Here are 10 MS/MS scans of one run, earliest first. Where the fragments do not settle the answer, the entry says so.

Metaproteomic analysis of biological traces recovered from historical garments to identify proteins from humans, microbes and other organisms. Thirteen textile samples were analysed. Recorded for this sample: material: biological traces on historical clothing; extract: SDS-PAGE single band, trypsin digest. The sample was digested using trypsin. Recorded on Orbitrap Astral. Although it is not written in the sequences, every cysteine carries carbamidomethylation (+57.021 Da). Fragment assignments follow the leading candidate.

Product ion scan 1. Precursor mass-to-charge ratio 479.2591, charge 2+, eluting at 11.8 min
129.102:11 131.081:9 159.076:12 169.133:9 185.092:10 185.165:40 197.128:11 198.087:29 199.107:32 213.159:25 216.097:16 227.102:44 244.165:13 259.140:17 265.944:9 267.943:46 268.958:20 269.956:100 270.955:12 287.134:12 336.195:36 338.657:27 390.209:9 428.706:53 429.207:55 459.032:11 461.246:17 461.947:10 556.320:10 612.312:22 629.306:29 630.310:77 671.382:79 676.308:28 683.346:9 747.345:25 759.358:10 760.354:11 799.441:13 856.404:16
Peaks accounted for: 671.382 is y6; 336.195 is y6++; 198.087 is b3-H2O; 259.140 is a4; 461.246 is y4; 216.097 is b3; 799.441 is y8; 159.076 is b2; 287.134 is b4; 556.320 is y5-H2O; 131.081 is a2; 390.209 is y3
Best match: GTGAPIATNR, 85%; else anything else, 15%
Modified residues: none | Elemental formula: C39H68N14O14 | Matched intensity: 25% | Stretches of unproven order: G1-T2, P5-I6, T8-R10

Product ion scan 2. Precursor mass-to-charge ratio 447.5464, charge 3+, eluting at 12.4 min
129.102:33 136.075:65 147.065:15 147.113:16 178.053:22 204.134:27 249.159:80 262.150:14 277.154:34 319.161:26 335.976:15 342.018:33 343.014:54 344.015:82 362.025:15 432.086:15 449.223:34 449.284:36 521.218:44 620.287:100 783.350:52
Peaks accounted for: -
Best match: not identified

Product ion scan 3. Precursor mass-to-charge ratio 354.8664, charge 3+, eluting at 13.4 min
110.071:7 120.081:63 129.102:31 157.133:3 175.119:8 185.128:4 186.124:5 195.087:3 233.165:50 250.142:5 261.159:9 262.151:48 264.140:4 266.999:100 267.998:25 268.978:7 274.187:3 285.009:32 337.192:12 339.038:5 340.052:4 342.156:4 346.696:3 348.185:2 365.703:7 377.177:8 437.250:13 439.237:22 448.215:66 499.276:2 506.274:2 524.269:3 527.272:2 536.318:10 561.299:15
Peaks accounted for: 120.081 is F immonium; 439.237 is y7++; 437.250 is y3; 337.192 is y5++; 536.318 is y4; 175.119 is y1; 110.071 is H immonium; 365.703 is y6++; 186.124 is b2; 264.140 is b5++; 342.156 is int(FGH); 274.187 is y2; 499.276 is a5; 527.272 is b5
Best match: GKFGHVYVR, 99%
Modified residues: none | Elemental formula: C50H75N15O11 | Matched intensity: 27% | Stretches of unproven order: G1-K2

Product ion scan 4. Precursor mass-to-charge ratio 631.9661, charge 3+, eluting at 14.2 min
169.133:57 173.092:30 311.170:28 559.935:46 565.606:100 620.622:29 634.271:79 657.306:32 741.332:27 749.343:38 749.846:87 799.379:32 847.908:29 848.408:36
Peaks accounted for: -
Best match: unassigned

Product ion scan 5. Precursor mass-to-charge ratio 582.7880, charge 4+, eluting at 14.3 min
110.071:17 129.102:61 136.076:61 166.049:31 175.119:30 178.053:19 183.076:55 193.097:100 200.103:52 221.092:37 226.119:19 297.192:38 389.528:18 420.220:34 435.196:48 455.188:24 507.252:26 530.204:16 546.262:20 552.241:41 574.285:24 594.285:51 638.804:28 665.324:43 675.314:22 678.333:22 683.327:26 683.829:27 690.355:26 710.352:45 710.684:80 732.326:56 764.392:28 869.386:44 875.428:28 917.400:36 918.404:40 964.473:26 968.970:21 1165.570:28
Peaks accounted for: 710.684 is y20+++ M+1; 732.326 is y6; 183.076 is b2-NH3; 200.103 is b2; 435.196 is y7++; 710.352 is y20+++; 869.386 is y7; 552.241 is int(PPGQGD); 297.192 is int(PAK); 175.119 is y1; 638.804 is y11-H2O++; 875.428 is y16++; 1165.570 is y10; 683.829 is y12++ M+1; 683.327 is y12++; 455.188 is int(PGQGD); 574.285 is y10-H2O++; 546.262 is y4; 110.071 is H immonium
Best match: AQPPGQGDLVAEPAKHGEEQNR, 90%
Modified residues: none | Elemental formula: C97H154N32O35 | Matched intensity: 49% | Stretches of unproven order: A1-Q2, P3-Q6, G7-V10, A11-E12, P13-K15, G17-E18, E19-N21

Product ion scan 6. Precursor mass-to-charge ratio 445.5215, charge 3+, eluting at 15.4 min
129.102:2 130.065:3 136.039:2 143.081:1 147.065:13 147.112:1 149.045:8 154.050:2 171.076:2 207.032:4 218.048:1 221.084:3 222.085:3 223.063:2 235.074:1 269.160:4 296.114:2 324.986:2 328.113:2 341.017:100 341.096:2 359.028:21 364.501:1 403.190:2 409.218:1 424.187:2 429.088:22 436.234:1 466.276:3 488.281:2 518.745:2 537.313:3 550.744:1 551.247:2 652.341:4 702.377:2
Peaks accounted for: 269.160 is y4++; 652.341 is y5; 537.313 is y4; 466.276 is y3; 518.745 is y8-CH4SO++; 424.187 is parent-CH4SO+++; 129.102 is y1-H2O; 551.247 is y8++ M+1; 171.076 is b2-CH4SO; 147.112 is y1; 550.744 is y8++; 235.074 is b2
Best match: SM(+15.99)M(+15.99)DWDAYRK, 90%
Modified residues: oxidation on M2 and oxidation on M3 | Elemental formula: C56H83N15O19S2 | Matched intensity: 12% | Stretches of unproven order: S1-M2, M3-W5, Y8-R9

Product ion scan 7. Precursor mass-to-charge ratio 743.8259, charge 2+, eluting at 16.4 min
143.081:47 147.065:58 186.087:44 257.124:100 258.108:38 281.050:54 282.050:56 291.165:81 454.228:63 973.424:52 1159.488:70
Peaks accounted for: 257.124 is b3; 291.165 is y3; 1159.488 is y11; 454.228 is y4; 973.424 is y9; 143.081 is b2; 186.087 is int(AN); 258.108 is int(AGE)
Best match: AANAGEGDEAFYSGK, 90%
Modified residues: none | Elemental formula: C63H91N17O25 | Matched intensity: 75% | Stretches of unproven order: G5-E6, G7-F11, S13-K15

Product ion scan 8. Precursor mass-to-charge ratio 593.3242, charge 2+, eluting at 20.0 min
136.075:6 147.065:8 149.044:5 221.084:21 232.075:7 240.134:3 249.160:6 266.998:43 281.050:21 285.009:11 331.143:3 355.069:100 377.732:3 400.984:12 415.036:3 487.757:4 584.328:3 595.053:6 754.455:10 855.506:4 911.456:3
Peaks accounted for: 754.455 is y8; 232.075 is b2; 855.506 is y9; 377.732 is y8++; 331.143 is b3
Best match: ACVTPVAGVVGR, 70%; else anything else, 30%

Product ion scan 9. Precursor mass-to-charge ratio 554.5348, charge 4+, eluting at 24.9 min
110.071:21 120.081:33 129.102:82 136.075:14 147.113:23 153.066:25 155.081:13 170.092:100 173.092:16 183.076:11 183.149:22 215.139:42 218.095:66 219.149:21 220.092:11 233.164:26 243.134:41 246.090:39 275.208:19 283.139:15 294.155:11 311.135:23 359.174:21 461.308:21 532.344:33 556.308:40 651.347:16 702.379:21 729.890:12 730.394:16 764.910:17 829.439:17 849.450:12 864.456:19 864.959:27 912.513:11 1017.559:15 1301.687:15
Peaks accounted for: 129.102 is y1-H2O; 218.095 is a2; 246.090 is b2; 120.081 is F immonium; 532.344 is y5; 864.959 is y17++ M+1; 147.113 is y1; 461.308 is y4; 110.071 is H immonium; 359.174 is b3; 864.456 is y17++; 275.208 is y2; 764.910 is y14++; 651.347 is y11++; 1017.559 is y9; 1301.687 is y11; 294.155 is int(GVH)
Best match: NMIEAGAAGVHFEDQLASVKK, 99%
Modified residues: none | Elemental formula: C96H155N27O31S | Matched intensity: 48% | Stretches of unproven order: N1-M2, A5-A7, A8-V10, H11-F12, E13-L16, S18-V19

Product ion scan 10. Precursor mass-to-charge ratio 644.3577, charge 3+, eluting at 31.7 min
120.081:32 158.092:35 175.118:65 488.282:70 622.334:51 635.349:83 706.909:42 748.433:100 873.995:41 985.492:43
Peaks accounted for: 748.433 is y6; 635.349 is y5; 488.282 is y4; 175.118 is y1; 985.492 is b10; 158.092 is a2; 120.081 is F immonium
Best match: NASAALKDVDVVIFVVDR, 90%
Modified residues: none | Elemental formula: C86H143N23O27 | Matched intensity: 76% | Stretches of unproven order: N1-D10, V15-D17